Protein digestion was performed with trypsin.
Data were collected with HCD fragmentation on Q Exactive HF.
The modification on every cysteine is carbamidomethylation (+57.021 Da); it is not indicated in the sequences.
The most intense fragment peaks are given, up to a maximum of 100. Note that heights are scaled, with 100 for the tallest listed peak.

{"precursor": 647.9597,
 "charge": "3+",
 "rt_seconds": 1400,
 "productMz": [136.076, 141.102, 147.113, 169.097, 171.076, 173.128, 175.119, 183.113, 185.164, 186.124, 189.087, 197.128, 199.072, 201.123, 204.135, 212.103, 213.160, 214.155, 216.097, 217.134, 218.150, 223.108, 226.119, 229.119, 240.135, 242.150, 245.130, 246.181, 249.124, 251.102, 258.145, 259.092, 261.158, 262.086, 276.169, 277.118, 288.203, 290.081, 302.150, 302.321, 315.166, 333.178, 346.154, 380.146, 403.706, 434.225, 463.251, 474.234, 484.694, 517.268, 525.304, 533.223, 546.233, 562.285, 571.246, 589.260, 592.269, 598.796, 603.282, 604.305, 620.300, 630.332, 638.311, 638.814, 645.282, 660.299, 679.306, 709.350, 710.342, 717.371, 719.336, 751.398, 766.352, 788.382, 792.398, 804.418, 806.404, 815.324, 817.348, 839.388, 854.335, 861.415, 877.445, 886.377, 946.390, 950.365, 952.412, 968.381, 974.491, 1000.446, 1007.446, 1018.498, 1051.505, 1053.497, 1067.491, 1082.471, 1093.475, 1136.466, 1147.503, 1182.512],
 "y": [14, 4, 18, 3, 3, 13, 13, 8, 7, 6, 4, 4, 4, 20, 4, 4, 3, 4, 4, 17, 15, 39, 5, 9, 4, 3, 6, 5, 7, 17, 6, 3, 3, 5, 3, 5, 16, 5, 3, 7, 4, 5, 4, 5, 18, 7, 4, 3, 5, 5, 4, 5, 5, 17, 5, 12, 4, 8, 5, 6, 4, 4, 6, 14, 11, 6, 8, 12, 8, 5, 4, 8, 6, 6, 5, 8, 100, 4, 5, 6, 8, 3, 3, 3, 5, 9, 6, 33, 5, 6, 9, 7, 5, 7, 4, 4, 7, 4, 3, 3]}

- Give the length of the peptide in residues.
  It contains 18 residues.

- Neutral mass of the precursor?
  The neutral mass is 1940.857 Da, from (m/z − 1.00728) × 3.

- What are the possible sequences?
  SYEECGKNPAPFGATDAK
How sure: 99%

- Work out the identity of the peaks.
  {"136.076": "imm. Y", "141.102": "PA-CO internal", "147.113": "y1", "169.097": "PA internal", "186.124": "GK internal", "201.123": "y2-NH3", "212.103": "NP internal", "217.134": "PF-CO internal", "218.150": "y2", "223.108": "a2", "245.130": "PF internal", "251.102": "b2", "259.092": "EE internal", "262.086": "EC-CO internal", "290.081": "EC internal", "302.150": "PFG internal", "315.166": "y3-H2O", "333.178": "y3", "346.154": "CGK internal", "380.146": "b3", "403.706": "y8++", "434.225": "y4", "474.234": "PFGAT internal", "484.694": "b8++", "533.223": "b9++", "562.285": "y6", "589.260": "PFGATD internal", "709.350": "y7", "806.404": "y8", "854.335": "b7", "877.445": "y9", "950.365": "b8-H2O", "968.381": "b8", "974.491": "y10", "1136.466": "b10"}

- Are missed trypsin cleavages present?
  It contains 1, located after K7.

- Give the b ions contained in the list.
  b2, b3, b7, b8, b9 and b10.